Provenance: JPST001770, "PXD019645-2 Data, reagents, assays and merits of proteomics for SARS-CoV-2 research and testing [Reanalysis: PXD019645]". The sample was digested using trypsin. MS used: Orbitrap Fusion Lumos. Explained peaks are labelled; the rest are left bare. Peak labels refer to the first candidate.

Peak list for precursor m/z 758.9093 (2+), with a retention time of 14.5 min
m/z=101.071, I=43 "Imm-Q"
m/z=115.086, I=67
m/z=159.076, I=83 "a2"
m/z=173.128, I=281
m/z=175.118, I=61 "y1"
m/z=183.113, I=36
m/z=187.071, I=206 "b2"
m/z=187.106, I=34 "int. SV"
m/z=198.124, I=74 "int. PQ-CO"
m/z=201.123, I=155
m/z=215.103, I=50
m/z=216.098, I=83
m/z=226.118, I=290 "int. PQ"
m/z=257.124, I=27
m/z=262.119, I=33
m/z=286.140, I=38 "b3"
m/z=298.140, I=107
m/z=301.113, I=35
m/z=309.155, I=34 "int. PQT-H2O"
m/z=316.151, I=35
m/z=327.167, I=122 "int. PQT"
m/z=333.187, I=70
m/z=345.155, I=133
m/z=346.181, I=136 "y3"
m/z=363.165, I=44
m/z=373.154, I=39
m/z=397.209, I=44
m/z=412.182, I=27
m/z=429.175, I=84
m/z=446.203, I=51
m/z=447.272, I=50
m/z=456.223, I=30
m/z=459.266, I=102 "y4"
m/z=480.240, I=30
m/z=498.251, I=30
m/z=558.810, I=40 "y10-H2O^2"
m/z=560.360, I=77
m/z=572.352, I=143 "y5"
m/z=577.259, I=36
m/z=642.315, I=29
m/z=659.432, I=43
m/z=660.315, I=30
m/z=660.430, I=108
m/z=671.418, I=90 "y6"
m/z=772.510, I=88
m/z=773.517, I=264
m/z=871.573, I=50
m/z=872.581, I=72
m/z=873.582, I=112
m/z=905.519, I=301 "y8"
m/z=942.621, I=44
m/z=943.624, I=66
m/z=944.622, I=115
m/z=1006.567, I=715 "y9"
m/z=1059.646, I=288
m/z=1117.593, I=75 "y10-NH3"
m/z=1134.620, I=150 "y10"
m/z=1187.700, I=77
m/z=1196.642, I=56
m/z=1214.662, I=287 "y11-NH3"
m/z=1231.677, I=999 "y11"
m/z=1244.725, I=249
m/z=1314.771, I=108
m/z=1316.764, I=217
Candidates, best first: {"DAVPQTFSVLIGNR": 0.99}
Modified residues: none; Molecular formula: C67H109N19O21; Mass error: -0.3 ppm; Intensity explained: 52%; Cleavages seen: 10 of 13; Residues the ladder does not order: D1-A2, F7-S8, G12-N13